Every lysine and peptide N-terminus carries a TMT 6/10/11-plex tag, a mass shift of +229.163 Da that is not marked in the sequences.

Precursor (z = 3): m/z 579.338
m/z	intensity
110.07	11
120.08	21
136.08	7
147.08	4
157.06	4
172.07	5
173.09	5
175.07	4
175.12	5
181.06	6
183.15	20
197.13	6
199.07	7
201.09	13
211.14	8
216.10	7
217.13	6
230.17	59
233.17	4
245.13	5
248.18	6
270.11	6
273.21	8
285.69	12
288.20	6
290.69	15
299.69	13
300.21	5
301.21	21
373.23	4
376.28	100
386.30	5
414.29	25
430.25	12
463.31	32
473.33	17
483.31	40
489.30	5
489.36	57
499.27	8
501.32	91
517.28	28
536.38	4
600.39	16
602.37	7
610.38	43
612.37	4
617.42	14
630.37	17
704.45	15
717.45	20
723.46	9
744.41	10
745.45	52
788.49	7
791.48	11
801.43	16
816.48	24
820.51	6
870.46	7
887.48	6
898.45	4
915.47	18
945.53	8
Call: ALSPFAESSQLK (confidence 0.99)
Modified residues: only the fixed ones; Chemical formula: C73[13C]8H132N16[15N]2O23; Theoretical neutral mass: 1734.9922 Da; Neutral mass: 1734.992 Da; Residues the ladder does not order: P4-F5
Assigned peaks: 120.08 imm. F | 147.08 internal SS-CO | 157.06 internal SS-H2O | 173.09 internal AE-CO | 175.07 internal SS | 201.09 internal AE | 216.10 internal SQ | 217.13 internal PF-CO | 230.17 cleaved tag | 245.13 internal PF | 273.21 a1 | 301.21 b1 | 376.28 y1 | 386.30 a2 | 414.29 b2 | 473.33 a3 | 483.31 b3-H2O | 489.36 y2 | 501.32 b3 | 600.39 y3-NH3 | 617.42 y3 | 704.45 y4 | 717.45 a5 | 745.45 b5 | 788.49 a6 | 791.48 y5 | 816.48 b6 | 945.53 b7
Likely interfering peptide: AESLNGNPLFSK (3+, m/z 579.00): 430.25 b2 | 463.31 y2 | 517.28 b3 | 610.38 y3 | 630.37 b4 | 723.46 y4 | 744.41 b5 | 801.43 b6 | 820.51 y5 | 915.47 b7

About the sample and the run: Sampled organism(s): Homo sapiens. Sample details: strain: HUDEP2; material: cells; mixed conditions: wild type and HBB knockout. For digestion, trypsin was used. Acquisition: HCD on LTQ Orbitrap.